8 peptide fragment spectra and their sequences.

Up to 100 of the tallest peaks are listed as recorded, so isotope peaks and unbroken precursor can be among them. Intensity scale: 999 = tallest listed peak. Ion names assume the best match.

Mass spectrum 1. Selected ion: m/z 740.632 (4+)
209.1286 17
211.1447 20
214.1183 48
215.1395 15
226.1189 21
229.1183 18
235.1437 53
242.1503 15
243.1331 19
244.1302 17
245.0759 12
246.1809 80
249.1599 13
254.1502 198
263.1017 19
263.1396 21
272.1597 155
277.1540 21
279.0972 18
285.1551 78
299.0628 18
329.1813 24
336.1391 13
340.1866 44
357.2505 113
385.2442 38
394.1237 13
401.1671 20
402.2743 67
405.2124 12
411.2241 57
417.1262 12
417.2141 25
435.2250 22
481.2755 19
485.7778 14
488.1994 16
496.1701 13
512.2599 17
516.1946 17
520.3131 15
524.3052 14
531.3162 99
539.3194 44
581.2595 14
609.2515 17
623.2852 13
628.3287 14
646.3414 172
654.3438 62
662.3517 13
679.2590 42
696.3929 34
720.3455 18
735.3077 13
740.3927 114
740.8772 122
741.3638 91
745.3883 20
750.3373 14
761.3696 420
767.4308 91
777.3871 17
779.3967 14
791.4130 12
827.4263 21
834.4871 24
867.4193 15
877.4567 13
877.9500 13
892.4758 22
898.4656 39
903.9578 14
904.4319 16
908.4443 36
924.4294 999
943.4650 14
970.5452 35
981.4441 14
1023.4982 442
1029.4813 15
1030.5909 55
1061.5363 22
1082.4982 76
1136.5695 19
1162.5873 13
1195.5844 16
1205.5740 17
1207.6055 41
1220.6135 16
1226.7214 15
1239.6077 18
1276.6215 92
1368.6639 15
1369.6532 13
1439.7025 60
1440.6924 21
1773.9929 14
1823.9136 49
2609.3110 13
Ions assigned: [(246.1809, "y2 +VK"), (402.2743, "y4 +GV"), (531.3162, "y5 +E"), (646.3414, "y6 +D"), (761.3696, "y7 +D"), (924.4294, "y8 +Y"), (1023.4982, "y9 +V"), (512.2599, "y9++"), (1136.5695, "y10 +I"), (1207.6055, "y11 +A"), (272.1597, "b3 +LSA"), (385.2442, "b4 +I"), (662.3517, "b7 +YGG"), (1823.9136, "b17"), (628.3287, "y6-H2O"), (254.1502, "b3-H2O"), (745.3883, "b8-H2O"), (908.4443, "b9-H2O"), (903.9578, "b17-NH3++"), (357.2505, "a4"), (211.1447, "internal PI"), (215.1395, "internal IE-CO"), (229.1183, "internal LD"), (235.1437, "internal VY-CO"), (243.1331, "internal IE"), (244.1302, "internal DK"), (245.0759, "internal DE"), (249.1599, "internal IY-CO"), (263.1396, "internal VY"), (277.1540, "internal IY"), (279.0972, "internal YD"), (340.1866, "internal PIE"), (394.1237, "internal YDD"), (401.1671, "internal DEGV"), (405.2124, "internal AIYG"), (411.2241, "internal PIEA"), (417.1262, "internal DDEG"), (435.2250, "internal SAIY"), (524.3052, "internal PIEAI")]
Proposed peptide: LSAIYGGTYMLDKPIEAIVYDDEGVVK - firm, 99%
Formula: C135H211N29O43S; Cleavages seen: 12 of 26

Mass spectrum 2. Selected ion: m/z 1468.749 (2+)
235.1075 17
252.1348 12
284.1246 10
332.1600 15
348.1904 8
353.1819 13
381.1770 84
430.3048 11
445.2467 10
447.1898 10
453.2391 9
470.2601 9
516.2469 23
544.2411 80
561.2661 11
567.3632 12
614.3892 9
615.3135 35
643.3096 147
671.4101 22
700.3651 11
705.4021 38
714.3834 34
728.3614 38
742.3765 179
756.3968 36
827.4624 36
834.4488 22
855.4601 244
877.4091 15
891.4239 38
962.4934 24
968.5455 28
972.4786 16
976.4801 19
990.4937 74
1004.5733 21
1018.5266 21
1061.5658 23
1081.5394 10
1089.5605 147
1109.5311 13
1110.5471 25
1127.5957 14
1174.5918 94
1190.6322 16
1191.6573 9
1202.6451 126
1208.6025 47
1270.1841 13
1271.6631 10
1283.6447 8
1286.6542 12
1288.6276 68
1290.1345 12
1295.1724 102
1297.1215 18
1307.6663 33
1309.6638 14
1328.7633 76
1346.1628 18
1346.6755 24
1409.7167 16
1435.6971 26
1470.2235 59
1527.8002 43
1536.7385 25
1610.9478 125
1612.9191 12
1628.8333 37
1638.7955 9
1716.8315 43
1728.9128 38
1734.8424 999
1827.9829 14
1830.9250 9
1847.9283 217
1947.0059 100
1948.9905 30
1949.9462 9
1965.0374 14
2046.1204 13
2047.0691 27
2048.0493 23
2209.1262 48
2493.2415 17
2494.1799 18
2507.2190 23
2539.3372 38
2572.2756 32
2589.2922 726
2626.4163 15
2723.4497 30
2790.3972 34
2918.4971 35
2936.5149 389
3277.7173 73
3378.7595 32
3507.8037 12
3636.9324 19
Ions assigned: [(705.4021, "y6"), (834.4488, "y7 +E"), (1174.5918, "y10 +PNE"), (1288.6276, "y11 +N"), (1435.6971, "y12 +F"), (1536.7385, "y13 +T"), (1734.8424, "y15 +PT"), (1847.9283, "y16 +I"), (1947.0059, "y17 +V"), (2209.1262, "y19 +YV"), (2589.2922, "y23"), (235.1075, "b2 +YA"), (348.1904, "b3 +L"), (445.2467, "b4 +P"), (728.3614, "b7 +PGE"), (891.4239, "b8 +Y"), (990.4937, "b9 +V"), (1089.5605, "b10 +V"), (1202.6451, "b11 +I"), (1716.8315, "y15-H2O"), (2572.2756, "y23-NH3"), (972.4786, "b9-H2O"), (700.3651, "a7"), (962.4934, "a9"), (1061.5658, "a10"), (252.1348, "internal PPG"), (284.1246, "internal PGE"), (381.1770, "internal PPGE"), (447.1898, "internal PGEY"), (544.2411, "internal PPGEY"), (561.2661, "internal PTTFN"), (643.3096, "internal PPGEYV")]
Proposed peptide: YALPPGEYVVIPTTFNPNEEGNFVLR - firm, 99%
Formula: C137H202N32O40; Cleavages seen: 14 of 25

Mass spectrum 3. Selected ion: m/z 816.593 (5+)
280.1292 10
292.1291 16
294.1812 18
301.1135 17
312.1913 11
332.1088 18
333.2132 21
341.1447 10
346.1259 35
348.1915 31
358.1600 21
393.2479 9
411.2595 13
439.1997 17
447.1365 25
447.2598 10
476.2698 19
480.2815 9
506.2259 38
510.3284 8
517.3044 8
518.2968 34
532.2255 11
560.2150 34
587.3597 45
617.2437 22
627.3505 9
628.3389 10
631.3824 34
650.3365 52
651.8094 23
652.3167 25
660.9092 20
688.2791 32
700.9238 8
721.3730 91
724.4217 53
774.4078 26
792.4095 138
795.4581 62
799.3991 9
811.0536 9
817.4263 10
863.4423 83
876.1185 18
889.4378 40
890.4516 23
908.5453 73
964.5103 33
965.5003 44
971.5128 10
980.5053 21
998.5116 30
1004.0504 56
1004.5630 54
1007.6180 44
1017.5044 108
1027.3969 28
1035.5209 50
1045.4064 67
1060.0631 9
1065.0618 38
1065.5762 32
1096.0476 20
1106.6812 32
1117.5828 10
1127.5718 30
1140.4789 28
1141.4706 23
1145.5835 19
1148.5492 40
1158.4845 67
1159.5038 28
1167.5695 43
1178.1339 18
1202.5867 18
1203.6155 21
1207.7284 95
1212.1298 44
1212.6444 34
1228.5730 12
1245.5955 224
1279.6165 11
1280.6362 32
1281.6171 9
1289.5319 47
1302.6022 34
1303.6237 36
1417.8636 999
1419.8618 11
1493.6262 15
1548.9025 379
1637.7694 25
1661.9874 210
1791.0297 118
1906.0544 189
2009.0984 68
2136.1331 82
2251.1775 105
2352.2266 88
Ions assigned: [(587.3597, "y5"), (294.1812, "y5++"), (724.4217, "y6 +H"), (795.4581, "y7 +A"), (908.5453, "y8 +L"), (1007.6180, "y9 +V"), (1106.6812, "y10 +V"), (1207.7284, "y11 +T"), (660.9092, "y12++ +L"), (1417.8636, "y13 +P"), (1548.9025, "y14 +M"), (1661.9874, "y15 +L"), (1791.0297, "y16 +E"), (1906.0544, "y17 +D"), (1004.0504, "y18++ +T"), (2136.1331, "y19 +E"), (2251.1775, "y20 +D"), (2352.2266, "y21 +T"), (1212.1298, "y22++ +A"), (332.1088, "b3 +SDE"), (447.1365, "b4 +D"), (560.2150, "b5 +L"), (617.2437, "b6 +G"), (688.2791, "b7 +A"), (1045.4064, "b11"), (1158.4845, "b12 +L"), (1289.5319, "b13 +M"), (1493.6262, "b15 +FG"), (700.9238, "y13-NH3++"), (1117.5828, "y20-NH3++"), (1203.6155, "y22-NH3++"), (1027.3969, "b11-H2O"), (1140.4789, "b12-H2O"), (532.2255, "a5"), (292.1291, "internal GYA"), (301.1135, "internal GDQ"), (312.1913, "internal PLT"), (346.1259, "internal TDE"), (358.1600, "internal EDL"), (411.2595, "internal PLTV"), (439.1997, "internal FGYA"), (510.3284, "internal PLTVV")]
Proposed peptide: SDEDLGAGDQGLMFGYATDETDELMPLTVVLAHGLNKR - firm, 99%
Formula: C175H276N46O62S2; Cleavages seen: 27 of 37

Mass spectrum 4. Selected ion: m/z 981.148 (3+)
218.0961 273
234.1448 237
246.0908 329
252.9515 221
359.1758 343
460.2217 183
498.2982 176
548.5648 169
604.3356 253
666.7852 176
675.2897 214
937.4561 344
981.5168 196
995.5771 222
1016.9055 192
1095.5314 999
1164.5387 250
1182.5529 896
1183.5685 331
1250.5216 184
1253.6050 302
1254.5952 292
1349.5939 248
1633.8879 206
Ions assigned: [(234.1448, "y2 +SK"), (604.3356, "y6"), (937.4561, "y9 +GEF"), (1095.5314, "y11 +GT"), (1182.5529, "y12 +S"), (1253.6050, "y13 +A"), (246.0908, "b2 +NM"), (359.1758, "b3 +I"), (460.2217, "b4 +T"), (1250.5216, "b12"), (1349.5939, "b13 +V"), (1164.5387, "y12-H2O"), (218.0961, "a2")]
Proposed peptide: NMITGTSQADC(+57.02)AVLIIASGTGEFEAGISK - good, 90%
Formula: C124H205N33O45S2; Cleavages seen: 11 of 28

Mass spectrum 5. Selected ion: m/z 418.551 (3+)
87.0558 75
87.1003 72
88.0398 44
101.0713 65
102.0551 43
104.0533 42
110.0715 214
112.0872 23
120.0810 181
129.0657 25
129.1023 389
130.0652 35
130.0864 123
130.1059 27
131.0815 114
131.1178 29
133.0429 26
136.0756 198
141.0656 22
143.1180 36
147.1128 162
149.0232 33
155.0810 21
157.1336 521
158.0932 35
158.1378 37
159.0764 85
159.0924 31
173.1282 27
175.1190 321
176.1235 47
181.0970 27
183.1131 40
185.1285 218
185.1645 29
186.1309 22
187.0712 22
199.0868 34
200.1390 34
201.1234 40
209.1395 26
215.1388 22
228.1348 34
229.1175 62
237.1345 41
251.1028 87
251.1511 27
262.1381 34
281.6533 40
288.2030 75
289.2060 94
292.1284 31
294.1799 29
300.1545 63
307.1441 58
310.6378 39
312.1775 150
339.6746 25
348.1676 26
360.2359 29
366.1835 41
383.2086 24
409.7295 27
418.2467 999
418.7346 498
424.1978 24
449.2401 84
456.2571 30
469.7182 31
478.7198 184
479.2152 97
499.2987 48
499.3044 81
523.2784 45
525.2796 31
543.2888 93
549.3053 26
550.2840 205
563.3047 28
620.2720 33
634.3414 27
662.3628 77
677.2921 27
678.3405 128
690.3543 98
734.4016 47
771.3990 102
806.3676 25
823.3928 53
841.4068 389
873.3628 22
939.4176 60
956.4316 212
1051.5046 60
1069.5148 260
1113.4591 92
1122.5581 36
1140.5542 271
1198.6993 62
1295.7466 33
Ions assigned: [(175.1190, "y1 +R"), (312.1775, "y2 +H"), (449.2401, "y3 +H"), (550.2840, "y4 +T"), (678.3405, "y5 +Q"), (339.6746, "y5++"), (841.4068, "y6 +Y"), (956.4316, "y7 +D"), (478.7198, "y7++"), (1069.5148, "y8 +I"), (1140.5542, "y9 +A"), (185.1285, "b2 +IA"), (158.0932, "y1-NH3"), (823.3928, "y6-H2O"), (469.7182, "y7-H2O++"), (1051.5046, "y8-H2O"), (157.1336, "a2"), (201.1234, "internal ID-CO"), (229.1175, "internal ID"), (292.1284, "internal YQ"), (300.1545, "internal AID"), (88.0398, "immonium D"), (101.0713, "immonium Q"), (110.0715, "immonium H"), (112.0872, "immonium R-NH3"), (136.0756, "immonium Y"), (158.1378, "a2 isotope"), (176.1235, "y1 isotope"), (186.1309, "b2 isotope")]
Proposed peptide: IAIDYQTHHR - firm, 99%
Formula: C55H84N18O16; Cleavages seen: 9 of 9

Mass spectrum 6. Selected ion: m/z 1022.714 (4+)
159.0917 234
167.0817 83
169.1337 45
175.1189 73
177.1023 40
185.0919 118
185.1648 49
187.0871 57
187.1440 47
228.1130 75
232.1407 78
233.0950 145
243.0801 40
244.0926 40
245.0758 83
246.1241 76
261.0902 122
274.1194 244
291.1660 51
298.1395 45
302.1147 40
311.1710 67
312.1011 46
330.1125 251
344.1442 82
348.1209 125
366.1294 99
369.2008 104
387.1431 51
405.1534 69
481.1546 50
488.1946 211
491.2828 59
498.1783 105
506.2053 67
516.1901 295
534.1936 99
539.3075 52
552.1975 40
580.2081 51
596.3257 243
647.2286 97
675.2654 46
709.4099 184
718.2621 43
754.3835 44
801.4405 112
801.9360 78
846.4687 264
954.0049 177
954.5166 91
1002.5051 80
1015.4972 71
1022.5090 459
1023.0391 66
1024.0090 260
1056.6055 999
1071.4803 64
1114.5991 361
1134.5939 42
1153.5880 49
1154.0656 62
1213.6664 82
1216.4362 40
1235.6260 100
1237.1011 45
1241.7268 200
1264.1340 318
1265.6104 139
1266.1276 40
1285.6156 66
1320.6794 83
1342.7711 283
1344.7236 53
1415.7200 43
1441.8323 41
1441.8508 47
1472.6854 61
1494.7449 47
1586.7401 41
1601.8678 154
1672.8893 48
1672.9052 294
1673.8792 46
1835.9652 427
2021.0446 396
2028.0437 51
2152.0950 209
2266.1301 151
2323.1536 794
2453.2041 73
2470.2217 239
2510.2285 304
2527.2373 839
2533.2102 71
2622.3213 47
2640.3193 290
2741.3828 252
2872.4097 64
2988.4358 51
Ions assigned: [(175.1189, "y1 +R"), (232.1407, "y2 +G"), (369.2008, "y3 +H"), (539.3075, "y5 +GI"), (596.3257, "y6 +G"), (709.4099, "y7 +L"), (846.4687, "y8 +H"), (1056.6055, "y10 +PI"), (1241.7268, "y12 +GK"), (1342.7711, "y13 +T"), (1441.8323, "y14 +V"), (1601.8678, "y15 +C(+57.02)"), (801.4405, "y15++"), (1672.9052, "y16 +A"), (1835.9652, "y17 +Y"), (954.0049, "y18++ +A"), (2021.0446, "y19 +N"), (2152.0950, "y20 +M"), (2266.1301, "y21 +N"), (2323.1536, "y22 +G"), (2470.2217, "y23 +F"), (1235.6260, "y23++"), (2527.2373, "y24 +G"), (1264.1340, "y24++"), (2640.3193, "y25 +L"), (1320.6794, "y25++"), (2741.3828, "y26 +T"), (2872.4097, "y27 +M"), (261.0902, "b2 +EM"), (348.1209, "b3 +S"), (534.1936, "b4 +W"), (1216.4362, "b10"), (1002.5051, "y19-NH3++"), (2453.2041, "y23-NH3"), (2510.2285, "y24-NH3"), (2622.3213, "y25-H2O"), (243.0801, "b2-H2O"), (330.1125, "b3-H2O"), (516.1901, "b4-H2O"), (647.2286, "b5-H2O"), (718.2621, "b6-H2O"), (233.0950, "a2"), (506.2053, "a4"), (246.1241, "internal SW-CO"), (274.1194, "internal SW"), (366.1294, "internal DSY"), (481.1546, "internal DSYD"), (159.0917, "immonium W"), (801.9360, "y15++ isotope")]
Proposed peptide: EMSWMADSYDMTLGFGNMNAYAC(+57.02)VTGKPIHLGGIHGR - firm, 99%
Formula: C177H267N49O53S5; Cleavages seen: 27 of 36

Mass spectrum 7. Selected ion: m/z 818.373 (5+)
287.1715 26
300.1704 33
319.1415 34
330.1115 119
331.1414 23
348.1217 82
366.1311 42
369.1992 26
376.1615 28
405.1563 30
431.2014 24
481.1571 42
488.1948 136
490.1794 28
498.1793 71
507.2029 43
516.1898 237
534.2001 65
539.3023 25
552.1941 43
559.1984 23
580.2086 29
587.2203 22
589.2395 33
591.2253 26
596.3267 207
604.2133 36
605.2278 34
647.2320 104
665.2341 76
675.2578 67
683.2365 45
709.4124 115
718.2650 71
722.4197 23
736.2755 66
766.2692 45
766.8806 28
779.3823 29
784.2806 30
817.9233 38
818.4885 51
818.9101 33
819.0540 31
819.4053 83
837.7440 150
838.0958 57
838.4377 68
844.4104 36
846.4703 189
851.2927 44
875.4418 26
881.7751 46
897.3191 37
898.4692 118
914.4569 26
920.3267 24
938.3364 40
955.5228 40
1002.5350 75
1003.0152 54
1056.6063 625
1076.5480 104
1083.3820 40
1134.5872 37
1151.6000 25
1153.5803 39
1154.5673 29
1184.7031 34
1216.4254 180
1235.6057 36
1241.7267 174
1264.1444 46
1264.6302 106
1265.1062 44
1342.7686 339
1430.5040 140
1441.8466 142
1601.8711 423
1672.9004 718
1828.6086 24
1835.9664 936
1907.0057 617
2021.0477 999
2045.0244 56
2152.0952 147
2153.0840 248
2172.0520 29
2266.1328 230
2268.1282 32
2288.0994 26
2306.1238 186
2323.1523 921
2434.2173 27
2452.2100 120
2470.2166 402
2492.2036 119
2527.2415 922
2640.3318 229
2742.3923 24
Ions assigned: [(369.1992, "y3 +HGR"), (539.3023, "y5 +GI"), (596.3267, "y6 +G"), (709.4124, "y7 +L"), (846.4703, "y8 +H"), (1056.6063, "y10 +PI"), (1184.7031, "y11 +K"), (1241.7267, "y12 +G"), (1342.7686, "y13 +T"), (1441.8466, "y14 +V"), (1601.8711, "y15 +C(+57.02)"), (1672.9004, "y16 +A"), (1835.9664, "y17 +Y"), (1907.0057, "y18 +A"), (2021.0477, "y19 +N"), (2152.0952, "y20 +M"), (1076.5480, "y20++"), (2266.1328, "y21 +N"), (2323.1523, "y22 +G"), (2470.2166, "y23 +F"), (1235.6057, "y23++"), (2527.2415, "y24 +G"), (2640.3318, "y25 +L"), (914.4569, "y26+++ +T"), (348.1217, "b3 +EMS"), (534.2001, "b4 +W"), (665.2341, "b5 +M"), (736.2755, "b6 +A"), (938.3364, "b8 +DS"), (1216.4254, "b10 +YD"), (2306.1238, "y22-NH3"), (1153.5803, "y22-NH3++"), (2452.2100, "y23-H2O"), (330.1115, "b3-H2O"), (516.1898, "b4-H2O"), (647.2320, "b5-H2O"), (718.2650, "b6-H2O"), (920.3267, "b8-H2O"), (1083.3820, "b9-H2O"), (1430.5040, "b12-H2O"), (287.1715, "internal TGK"), (319.1415, "internal FGN"), (331.1414, "internal AC(+57.02)V"), (366.1311, "internal DSY"), (376.1615, "internal GFGN"), (405.1563, "internal MSW"), (481.1571, "internal DSYD"), (2153.0840, "y20 isotope")]
Proposed peptide: EMSWMADSYDMTLGFGNMNAYAC(+57.02)VTGKPIHLGGIHGR - firm, 99%
Formula: C177H267N49O53S5; Cleavages seen: 28 of 36

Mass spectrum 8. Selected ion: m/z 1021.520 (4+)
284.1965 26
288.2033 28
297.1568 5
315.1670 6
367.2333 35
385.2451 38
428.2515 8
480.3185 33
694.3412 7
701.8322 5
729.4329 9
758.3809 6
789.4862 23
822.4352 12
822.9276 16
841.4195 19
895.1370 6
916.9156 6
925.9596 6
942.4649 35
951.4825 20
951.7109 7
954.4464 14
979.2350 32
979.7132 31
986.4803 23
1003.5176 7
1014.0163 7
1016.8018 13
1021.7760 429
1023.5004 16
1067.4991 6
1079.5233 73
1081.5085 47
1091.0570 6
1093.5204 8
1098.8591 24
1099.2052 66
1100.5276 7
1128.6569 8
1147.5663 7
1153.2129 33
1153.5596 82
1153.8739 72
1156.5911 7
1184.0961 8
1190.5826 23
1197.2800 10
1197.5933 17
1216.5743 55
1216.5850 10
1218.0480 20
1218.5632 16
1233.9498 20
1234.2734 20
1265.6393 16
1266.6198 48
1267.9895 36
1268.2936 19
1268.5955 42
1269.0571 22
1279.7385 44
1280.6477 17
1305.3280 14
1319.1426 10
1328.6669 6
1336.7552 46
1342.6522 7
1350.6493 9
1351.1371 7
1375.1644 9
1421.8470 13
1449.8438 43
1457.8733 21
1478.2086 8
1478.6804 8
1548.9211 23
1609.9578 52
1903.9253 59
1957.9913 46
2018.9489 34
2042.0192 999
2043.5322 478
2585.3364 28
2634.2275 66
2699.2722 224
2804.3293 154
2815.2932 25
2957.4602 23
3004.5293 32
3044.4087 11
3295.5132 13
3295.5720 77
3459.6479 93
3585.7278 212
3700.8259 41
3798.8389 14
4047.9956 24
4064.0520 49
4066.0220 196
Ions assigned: [(288.2033, "y2 +LR"), (694.3412, "y5 +YNE"), (841.4195, "y6 +F"), (942.4649, "y7 +T"), (1079.5233, "y8 +H"), (1216.5743, "y9 +H"), (701.8322, "y10++ +W"), (758.3809, "y11++ +I"), (822.4352, "y12++ +K"), (1903.9253, "y14 +ME"), (2018.9489, "y15 +D"), (1067.4991, "y16++ +D"), (2634.2275, "y20"), (2804.3293, "y22 +GI"), (1342.6522, "y32+++"), (284.1965, "b3 +GIL"), (1279.7385, "b11"), (1336.7552, "b12 +G"), (1449.8438, "b13 +I"), (1548.9211, "b14 +V"), (3004.5293, "b25"), (1147.5663, "b20-NH3++"), (2042.0192, "p++")]
Proposed peptide: GILSLRYPIEHGIVTNWDDMEKIWHHTFYNELR - good, 90%
Formula: C188H276N50O51S; Cleavages seen: 18 of 32

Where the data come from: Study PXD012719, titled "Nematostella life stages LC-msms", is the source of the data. The material is from Nematostella vectensis. The proteins were cleaved with trypsin. The spectra were recorded on Q Exactive. The software merged each recognised isotope cluster into one peak at charge 1.